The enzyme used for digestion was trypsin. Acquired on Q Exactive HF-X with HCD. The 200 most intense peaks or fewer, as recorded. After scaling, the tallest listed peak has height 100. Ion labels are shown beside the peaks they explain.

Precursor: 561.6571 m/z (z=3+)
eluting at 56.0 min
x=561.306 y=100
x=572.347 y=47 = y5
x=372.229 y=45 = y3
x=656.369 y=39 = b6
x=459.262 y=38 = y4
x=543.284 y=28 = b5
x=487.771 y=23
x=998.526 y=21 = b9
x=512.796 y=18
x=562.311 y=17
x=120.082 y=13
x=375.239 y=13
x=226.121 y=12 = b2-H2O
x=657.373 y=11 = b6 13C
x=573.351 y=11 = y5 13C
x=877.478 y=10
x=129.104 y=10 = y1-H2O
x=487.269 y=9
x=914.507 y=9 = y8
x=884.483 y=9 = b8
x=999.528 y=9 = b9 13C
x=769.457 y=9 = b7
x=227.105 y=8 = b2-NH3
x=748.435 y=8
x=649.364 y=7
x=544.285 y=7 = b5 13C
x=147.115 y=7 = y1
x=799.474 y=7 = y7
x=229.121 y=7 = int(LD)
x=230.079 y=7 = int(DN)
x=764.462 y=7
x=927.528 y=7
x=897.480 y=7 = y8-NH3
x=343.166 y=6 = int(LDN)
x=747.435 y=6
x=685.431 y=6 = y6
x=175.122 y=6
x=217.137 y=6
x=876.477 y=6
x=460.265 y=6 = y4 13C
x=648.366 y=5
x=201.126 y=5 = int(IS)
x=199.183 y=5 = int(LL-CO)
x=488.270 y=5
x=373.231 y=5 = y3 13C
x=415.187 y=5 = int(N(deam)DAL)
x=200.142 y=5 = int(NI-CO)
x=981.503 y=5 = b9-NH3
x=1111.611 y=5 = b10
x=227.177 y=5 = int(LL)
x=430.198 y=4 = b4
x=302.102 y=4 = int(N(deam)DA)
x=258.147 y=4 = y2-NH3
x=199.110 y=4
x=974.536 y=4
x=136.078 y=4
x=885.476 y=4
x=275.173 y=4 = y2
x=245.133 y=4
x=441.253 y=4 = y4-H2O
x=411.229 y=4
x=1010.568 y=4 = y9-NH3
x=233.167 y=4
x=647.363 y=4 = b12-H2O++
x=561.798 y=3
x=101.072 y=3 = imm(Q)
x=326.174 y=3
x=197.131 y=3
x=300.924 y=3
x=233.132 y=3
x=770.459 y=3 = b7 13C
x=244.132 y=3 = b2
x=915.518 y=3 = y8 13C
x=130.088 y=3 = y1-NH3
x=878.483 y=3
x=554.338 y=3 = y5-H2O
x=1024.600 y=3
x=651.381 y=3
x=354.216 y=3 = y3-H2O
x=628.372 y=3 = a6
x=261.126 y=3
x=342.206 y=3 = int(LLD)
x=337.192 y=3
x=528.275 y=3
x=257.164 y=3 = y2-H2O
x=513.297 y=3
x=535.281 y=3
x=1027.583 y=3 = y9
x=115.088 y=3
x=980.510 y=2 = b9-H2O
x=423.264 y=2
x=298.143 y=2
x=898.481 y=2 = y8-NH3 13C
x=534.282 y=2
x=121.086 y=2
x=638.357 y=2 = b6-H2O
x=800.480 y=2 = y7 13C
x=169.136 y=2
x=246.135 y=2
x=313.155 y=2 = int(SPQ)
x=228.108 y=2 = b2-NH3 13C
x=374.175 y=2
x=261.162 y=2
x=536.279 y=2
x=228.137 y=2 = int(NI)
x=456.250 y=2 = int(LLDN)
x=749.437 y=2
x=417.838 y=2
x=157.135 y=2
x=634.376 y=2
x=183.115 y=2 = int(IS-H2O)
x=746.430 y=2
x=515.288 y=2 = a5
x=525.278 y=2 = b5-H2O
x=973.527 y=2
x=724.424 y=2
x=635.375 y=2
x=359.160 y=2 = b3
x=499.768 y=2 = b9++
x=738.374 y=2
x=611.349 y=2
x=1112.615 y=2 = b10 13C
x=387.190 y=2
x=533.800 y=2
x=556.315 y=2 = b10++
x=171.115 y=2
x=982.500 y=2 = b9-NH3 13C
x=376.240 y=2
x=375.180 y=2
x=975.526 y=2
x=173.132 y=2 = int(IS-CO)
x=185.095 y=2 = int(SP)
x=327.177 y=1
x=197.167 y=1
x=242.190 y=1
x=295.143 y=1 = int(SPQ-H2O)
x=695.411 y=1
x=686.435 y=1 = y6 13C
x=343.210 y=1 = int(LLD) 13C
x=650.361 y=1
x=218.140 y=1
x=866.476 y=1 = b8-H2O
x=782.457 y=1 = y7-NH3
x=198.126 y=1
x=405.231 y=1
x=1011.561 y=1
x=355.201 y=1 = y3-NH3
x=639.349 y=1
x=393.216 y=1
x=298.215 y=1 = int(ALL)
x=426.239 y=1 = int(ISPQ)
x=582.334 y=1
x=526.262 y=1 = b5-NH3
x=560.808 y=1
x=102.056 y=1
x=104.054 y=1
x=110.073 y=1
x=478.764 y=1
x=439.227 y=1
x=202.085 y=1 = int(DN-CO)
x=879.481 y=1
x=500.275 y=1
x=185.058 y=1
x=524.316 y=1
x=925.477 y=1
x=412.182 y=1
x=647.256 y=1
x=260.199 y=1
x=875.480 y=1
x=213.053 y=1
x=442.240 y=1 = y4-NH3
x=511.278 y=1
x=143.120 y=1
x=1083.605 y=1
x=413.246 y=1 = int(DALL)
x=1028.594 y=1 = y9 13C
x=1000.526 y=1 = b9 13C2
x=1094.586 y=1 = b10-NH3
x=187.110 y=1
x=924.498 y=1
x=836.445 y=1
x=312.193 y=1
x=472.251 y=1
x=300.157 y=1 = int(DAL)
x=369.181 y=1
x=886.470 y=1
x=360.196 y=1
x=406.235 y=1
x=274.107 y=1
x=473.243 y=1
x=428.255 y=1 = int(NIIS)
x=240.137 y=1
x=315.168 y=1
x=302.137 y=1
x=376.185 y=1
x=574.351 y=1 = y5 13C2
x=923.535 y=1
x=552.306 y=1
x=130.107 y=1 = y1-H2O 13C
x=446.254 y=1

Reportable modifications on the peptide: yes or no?
Yep: deamidation on N2.

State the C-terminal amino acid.
That is lysine (K).

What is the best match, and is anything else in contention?
1. KN(deam)DALLLDNIISPQK, 0.99

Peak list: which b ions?
b2, b3, b4, b5, b6, b7, b8, b9 and b10.

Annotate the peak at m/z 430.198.
m/z 430.198 is labelled b4, which refers to the first 4 residues (KNDA), charge 1+.